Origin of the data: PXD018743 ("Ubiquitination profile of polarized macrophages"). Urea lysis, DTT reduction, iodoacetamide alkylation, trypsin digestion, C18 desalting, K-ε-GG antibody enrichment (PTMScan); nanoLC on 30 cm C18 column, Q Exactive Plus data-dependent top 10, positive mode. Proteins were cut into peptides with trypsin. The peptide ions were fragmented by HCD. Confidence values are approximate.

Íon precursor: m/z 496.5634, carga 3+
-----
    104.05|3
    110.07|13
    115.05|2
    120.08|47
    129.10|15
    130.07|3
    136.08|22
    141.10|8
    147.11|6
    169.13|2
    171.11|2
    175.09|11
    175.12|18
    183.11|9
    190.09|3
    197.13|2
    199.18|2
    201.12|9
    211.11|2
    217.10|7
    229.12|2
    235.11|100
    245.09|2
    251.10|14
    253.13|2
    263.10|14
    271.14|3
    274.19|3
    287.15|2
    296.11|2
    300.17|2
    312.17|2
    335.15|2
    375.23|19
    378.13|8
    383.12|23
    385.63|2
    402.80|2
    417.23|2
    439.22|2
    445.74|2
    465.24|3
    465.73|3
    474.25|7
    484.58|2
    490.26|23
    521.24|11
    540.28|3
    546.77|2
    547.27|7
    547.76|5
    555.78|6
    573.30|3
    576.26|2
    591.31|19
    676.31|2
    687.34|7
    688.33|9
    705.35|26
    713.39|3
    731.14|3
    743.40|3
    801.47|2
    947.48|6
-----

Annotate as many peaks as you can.
* 120.08 = immonium F
* 136.08 = immonium Y
* 175.12 = y1
* 183.11 = internal-TV-H2O
* 201.12 = internal-TV
* 235.11 = a2
* 245.09 = b2-H2O
* 263.10 = b2
* 274.19 = y2
* 287.15 = y5-H2O²⁺
* 375.23 = y3
* 378.13 = b3
* 465.24 = y7-H2O²⁺
* 465.73 = y7-NH3²⁺
* 474.25 = y7²⁺
* 490.26 = y4
* 521.24 = internal-DYK[+114.0429]
* 546.77 = y8-H2O²⁺
* 547.27 = y8-NH3²⁺
* 555.78 = y8²⁺
* 573.30 = y5-H2O
* 591.31 = y5
* 687.34 = y6-H2O
* 688.33 = y6-NH3
* 705.35 = y6
* 947.48 = y7

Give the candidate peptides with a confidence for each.
DFDYK[+114.0429]NTDTVR
Conf.: firm, 99%

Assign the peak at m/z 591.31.
m/z 591.31, ion y5, the last 5 residues (TDTVR), charge 1+.

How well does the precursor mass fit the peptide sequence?
Theoretical m/z 496.5636; mass error -0.3 ppm.

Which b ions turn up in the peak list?
b2 and b3.

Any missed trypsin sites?
It has none.